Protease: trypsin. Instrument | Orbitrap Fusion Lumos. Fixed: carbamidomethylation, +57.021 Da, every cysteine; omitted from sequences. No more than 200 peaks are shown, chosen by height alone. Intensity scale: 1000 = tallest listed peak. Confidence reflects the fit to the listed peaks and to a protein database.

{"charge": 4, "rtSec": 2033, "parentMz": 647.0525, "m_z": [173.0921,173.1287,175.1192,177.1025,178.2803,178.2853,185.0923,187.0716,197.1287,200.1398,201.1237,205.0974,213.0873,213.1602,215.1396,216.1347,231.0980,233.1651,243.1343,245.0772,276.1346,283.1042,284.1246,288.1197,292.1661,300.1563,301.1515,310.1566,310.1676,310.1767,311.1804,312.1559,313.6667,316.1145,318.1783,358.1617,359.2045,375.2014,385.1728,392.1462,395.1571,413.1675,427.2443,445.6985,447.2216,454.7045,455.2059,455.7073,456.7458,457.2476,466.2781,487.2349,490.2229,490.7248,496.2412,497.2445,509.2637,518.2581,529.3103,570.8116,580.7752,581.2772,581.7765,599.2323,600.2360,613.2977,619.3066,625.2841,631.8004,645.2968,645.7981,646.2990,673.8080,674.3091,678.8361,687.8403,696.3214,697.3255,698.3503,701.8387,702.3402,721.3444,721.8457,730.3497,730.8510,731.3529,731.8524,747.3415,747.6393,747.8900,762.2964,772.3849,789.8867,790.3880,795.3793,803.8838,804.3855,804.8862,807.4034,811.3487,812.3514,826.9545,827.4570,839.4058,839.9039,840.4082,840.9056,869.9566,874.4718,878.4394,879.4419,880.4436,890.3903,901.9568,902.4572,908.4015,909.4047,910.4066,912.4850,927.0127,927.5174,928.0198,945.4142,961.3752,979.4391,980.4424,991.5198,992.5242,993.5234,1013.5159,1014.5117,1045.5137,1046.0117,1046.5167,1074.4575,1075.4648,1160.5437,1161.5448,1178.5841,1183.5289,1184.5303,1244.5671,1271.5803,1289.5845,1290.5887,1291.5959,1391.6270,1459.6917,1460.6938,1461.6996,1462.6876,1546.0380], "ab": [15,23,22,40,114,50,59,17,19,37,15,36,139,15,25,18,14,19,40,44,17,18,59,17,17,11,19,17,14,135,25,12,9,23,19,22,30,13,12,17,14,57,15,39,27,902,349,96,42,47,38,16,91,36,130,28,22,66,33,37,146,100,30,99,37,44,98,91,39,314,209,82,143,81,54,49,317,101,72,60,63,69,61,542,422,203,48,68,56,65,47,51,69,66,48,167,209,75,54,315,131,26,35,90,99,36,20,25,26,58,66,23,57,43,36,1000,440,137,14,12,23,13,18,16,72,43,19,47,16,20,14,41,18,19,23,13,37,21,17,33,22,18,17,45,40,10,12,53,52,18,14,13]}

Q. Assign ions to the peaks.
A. internal-GF-CO (177.10), internal-PD-CO (185.09), internal-DA (187.07), internal-GF (205.10), internal-PD (213.09), internal-EI-CO (215.14), b2 (216.13), internal-EI (243.13), internal-DE (245.08), internal-GFA (276.13), internal-APD (284.12), y2-H2O (292.17), b8^3 (300.16), y2 (310.18), y2 isotope (311.18), internal-DAE (316.11), internal-DEI (358.16), internal-FDE (392.15), internal-PDAE (413.17), y8-H2O^2 (445.70), internal-EIGF (447.22), y8^2 (454.70), y8^2 isotope (455.21), y8^2 2nd isotope (455.71), b4 (466.28), b13^3 (487.23), y9^2 (490.22), y9^2 isotope (490.72), y4 (496.24), y4 isotope (497.24), b10^2 (580.78), b10^2 isotope (581.28), b10^2 2nd isotope (581.78), internal-PDAEGE (599.23), internal-PDAEGE isotope (600.24), y5 (625.28), b11^2 (645.30), b11^2 isotope (645.80), b11^2 2nd isotope (646.30), y6 (696.32), y6 isotope (697.33), b12^2 (701.84), b12^2 isotope (702.34), b13-H2O^2 (721.34), b13-H2O^2 isotope (721.85), b13^2 (730.35), b13^2 isotope (730.85), b13^2 2nd isotope (731.35), b13^2 3rd isotope (731.85), b14^2 (803.88), b14^2 isotope (804.39), b14^2 2nd isotope (804.89), y7 (811.35), y7 isotope (812.35), b15^2 (839.41), b15^2 isotope (839.90), b15^2 2nd isotope (840.41), b15^2 3rd isotope (840.91), y8-H2O (890.39), y8 (908.40), y8 isotope (909.40), y8 2nd isotope (910.41), y9 (979.44), y9 isotope (980.44), b9 (1045.51), b9 isotope (1046.52), b10 (1160.54), b10 isotope (1161.54), y11 (1183.53), y11 isotope (1184.53), b11-H2O (1271.58), b11 (1289.58), b11 isotope (1290.59), b11 2nd isotope (1291.60), b13 (1459.69), b13 isotope (1460.69), b13 2nd isotope (1461.70)

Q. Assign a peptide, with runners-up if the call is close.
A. SKIHGLDM[+15.9949]FDEIGFAPDAEGEYK
Match confidence: near certain, 99%

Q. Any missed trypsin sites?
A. Missed cleavage count: 1; located after K2.

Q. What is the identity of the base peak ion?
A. mz=908.4015; ion=y8; description=the last 8 residues (PDAEGEYK), charge 1+

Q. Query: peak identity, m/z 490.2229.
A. m/z 490.2229, ion y9^2, the last 9 residues (APDAEGEYK), charge 2+.